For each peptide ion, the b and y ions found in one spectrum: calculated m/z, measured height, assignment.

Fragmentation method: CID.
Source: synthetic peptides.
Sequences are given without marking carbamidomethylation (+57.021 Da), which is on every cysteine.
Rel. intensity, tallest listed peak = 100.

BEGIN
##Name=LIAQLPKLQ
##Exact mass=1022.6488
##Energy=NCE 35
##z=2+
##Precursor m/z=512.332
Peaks
> (227.175,25) = b2
> (260.160,2) = y2
> (298.213,10) = b3
> (363.729,2) = y6²⁺
> (388.255,2) = y3
> (399.248,27) = y7²⁺
> (426.271,19) = b4
> (455.790,2) = y8²⁺
> (485.308,100) = y4
> (539.355,36) = b5
> (598.392,38) = y5
> (726.451,17) = y6
> (764.503,2) = b7
> (797.488,63) = y7
> (877.587,9) = b8
END

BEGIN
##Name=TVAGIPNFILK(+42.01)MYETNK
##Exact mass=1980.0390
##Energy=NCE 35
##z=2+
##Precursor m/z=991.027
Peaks
> (329.182,3) = b4
> (362.203,2) = y3
> (442.266,11) = b5
> (491.246,5) = y4
> (654.309,7) = y5
> (770.397,39) = y12²⁺
> (785.350,13) = y6
> (800.430,2) = b8
> (826.939,3) = y13²⁺
> (855.450,10) = y14²⁺
> (890.969,27) = y15²⁺
> (913.514,4) = b9
> (917.974,1) = b16²⁺
> (940.503,1) = y16²⁺
> (955.455,8) = y7
> (1026.598,2) = b10
> (1068.539,9) = y8
> (1181.623,5) = y9
> (1196.704,5) = b11
> (1327.744,2) = b12
> (1328.692,5) = y10
> (1442.735,1) = y11
> (1490.808,2) = b13
> (1539.788,100) = y12
> (1619.850,1) = b14
> (1709.893,1) = y14
END

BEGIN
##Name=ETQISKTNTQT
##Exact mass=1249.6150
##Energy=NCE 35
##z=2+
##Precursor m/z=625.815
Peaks
> (248.124,5) = y2
> (349.172,2) = y3
> (359.156,12) = b3
> (451.733,2) = b8²⁺
> (463.215,7) = y4
> (472.240,40) = b4
> (502.256,29) = b9²⁺
> (510.770,21) = y9²⁺
> (559.272,36) = b5
> (561.293,5) = y10²⁺
> (564.262,24) = y5
> (566.286,71) = b10²⁺
> (687.367,16) = b6
> (692.357,33) = y6
> (779.389,100) = y7
> (892.473,22) = y8
> (902.458,7) = b8
> (1003.505,14) = b9
> (1020.532,7) = y9
END